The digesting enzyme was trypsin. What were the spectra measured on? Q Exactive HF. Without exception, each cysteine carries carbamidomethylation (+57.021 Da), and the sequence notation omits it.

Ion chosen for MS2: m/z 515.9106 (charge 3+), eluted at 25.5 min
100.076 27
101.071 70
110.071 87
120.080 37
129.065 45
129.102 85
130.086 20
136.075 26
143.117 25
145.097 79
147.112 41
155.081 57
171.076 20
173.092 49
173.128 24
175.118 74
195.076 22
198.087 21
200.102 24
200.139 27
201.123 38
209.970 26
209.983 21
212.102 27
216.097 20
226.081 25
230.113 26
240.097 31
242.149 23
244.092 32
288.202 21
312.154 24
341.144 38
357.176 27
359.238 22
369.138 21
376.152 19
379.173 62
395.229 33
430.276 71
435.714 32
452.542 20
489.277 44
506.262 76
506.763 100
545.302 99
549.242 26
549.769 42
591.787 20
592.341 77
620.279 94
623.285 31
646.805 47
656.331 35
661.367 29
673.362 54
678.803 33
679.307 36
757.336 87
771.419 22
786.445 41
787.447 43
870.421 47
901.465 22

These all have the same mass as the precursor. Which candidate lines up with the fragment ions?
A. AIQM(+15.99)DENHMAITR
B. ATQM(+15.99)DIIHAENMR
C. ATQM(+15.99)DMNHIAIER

Candidate B: ATQM(+15.99)DIIHAENMR. Compare the matched b and y ions: 1 for A, 10 for B and 4 for C.

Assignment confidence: 0.99
Matched peaks:
620.279 y5
110.071 imm(H)
757.336 y6
145.097 a2
175.118 y1
101.071 imm(Q)
379.173 y6(2+)
155.081 b2-18
173.092 b2
870.421 y7
549.769 y9(2+)
679.307 y11-17(2+) 13C
678.803 y11-17(2+)
435.714 y7(2+)
623.285 y10(2+)
549.242 y4
376.152 int M(+15.99)DI